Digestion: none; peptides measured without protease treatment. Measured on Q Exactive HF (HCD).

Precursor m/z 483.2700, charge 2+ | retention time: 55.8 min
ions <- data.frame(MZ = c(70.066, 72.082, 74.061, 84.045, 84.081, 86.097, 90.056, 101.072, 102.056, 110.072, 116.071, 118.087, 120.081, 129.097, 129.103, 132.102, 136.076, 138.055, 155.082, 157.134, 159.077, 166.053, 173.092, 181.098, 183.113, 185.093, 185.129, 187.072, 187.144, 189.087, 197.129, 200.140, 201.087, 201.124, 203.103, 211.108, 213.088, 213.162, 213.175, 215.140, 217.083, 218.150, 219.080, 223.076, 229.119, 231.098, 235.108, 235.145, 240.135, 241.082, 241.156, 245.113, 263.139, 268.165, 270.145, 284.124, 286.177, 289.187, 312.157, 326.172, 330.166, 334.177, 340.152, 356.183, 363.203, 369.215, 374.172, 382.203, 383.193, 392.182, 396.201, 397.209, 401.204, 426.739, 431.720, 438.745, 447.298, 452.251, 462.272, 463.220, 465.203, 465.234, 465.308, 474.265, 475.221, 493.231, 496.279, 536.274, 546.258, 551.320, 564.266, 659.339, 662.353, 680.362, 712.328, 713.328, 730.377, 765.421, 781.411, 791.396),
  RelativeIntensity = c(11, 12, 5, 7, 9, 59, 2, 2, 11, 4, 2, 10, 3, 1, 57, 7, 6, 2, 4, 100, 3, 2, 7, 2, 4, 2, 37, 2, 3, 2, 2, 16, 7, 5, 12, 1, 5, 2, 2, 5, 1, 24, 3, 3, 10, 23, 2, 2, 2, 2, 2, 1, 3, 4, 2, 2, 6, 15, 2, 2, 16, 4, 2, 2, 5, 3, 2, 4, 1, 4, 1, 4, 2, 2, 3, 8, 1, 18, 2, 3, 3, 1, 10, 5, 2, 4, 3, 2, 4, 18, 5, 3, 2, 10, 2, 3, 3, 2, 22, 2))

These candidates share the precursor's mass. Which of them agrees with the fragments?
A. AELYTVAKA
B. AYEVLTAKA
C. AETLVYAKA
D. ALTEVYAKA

ALTEVYAKA, labeled D.

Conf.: 99%
Matched peaks: 157.134 a2; 86.097 immonium L/I; 185.129 b2; 218.150 y2; 231.098 int. TE; 781.411 y7; 551.320 y5; 452.251 y4; 200.140 y2-H2O; 330.166 int. TEV; 289.187 y3; 72.082 immonium V; 203.103 int. TE-CO; 102.056 immonium E; 229.119 int. EV; 680.362 y6; 84.081 immonium K-NH3; 438.745 b8++; 84.045 immonium E-H2O; 286.177 b3; 136.076 immonium Y; 201.124 y2-NH3; 363.203 int. YAK; 474.265 precursor-H2O++; 74.061 immonium T; 213.088 int. TE-H2O; 215.140 int. LT; 493.231 int. TEVY; 334.177 int. VYA; 382.203 y7-H2O++; 397.209 b4-H2O; 268.165 b3-H2O; 392.182 int. EVY; 263.139 int. VY; 730.377 b7-H2O; 659.339 b6-H2O; 187.144 int. LT-CO; 496.279 b5-H2O; 463.220 int. EVYA; 312.157 int. TEV-H2O; 90.056 y1; 662.353 y6-H2O; 374.172 int. EVY-H2O; 197.129 int. LT-H2O; 462.272 int. VYAK; 235.108 int. YA; 235.145 int. VY-CO; 211.108 int. EV-H2O